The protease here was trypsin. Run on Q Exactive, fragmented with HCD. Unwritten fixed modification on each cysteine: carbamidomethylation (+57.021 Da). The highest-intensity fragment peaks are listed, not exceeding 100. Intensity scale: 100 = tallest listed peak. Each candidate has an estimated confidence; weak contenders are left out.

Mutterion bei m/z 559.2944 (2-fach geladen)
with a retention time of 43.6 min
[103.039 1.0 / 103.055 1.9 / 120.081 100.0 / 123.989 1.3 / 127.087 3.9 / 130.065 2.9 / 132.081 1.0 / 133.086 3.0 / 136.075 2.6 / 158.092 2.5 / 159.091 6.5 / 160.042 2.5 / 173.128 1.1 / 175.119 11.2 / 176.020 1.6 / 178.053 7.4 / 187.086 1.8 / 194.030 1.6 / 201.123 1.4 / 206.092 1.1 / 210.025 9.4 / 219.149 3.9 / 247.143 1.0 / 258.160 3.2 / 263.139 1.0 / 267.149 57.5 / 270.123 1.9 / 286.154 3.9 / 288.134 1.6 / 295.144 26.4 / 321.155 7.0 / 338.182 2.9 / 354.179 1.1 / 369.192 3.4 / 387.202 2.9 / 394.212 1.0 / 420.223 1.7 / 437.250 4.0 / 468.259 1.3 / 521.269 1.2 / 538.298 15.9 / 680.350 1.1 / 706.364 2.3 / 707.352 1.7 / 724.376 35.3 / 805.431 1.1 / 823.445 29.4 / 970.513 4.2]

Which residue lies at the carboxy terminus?
Arginine (R)

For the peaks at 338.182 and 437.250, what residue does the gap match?
Gap: 99.068 | Match: valine (V) | Residue mass: 99.068

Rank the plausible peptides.
1. FFVWTVYR, confident, 99%

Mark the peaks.
175.12 y1 | 338.18 y2 | 437.25 y3 | 538.30 y4 | 724.38 y5 | 823.45 y6 | 970.51 y7 | 295.14 b2 | 394.21 b3 | 158.09 y1-NH3 | 321.16 y2-NH3 | 420.22 y3-NH3 | 521.27 y4-NH3 | 706.36 y5-H2O | 707.35 y5-NH3 | 354.18 y5-NH3++ | 805.43 y6-H2O | 267.15 a2 | 173.13 int TV-CO | 201.12 int TV | 219.15 int FV-CO | 247.14 int FV | 258.16 int VW-CO | 263.14 int VY | 270.12 int WT-H2O | 286.15 int VW | 288.13 int WT | 369.19 int VWT-H2O | 387.20 int VWT | 120.08 imm F | 136.08 imm Y | 159.09 imm W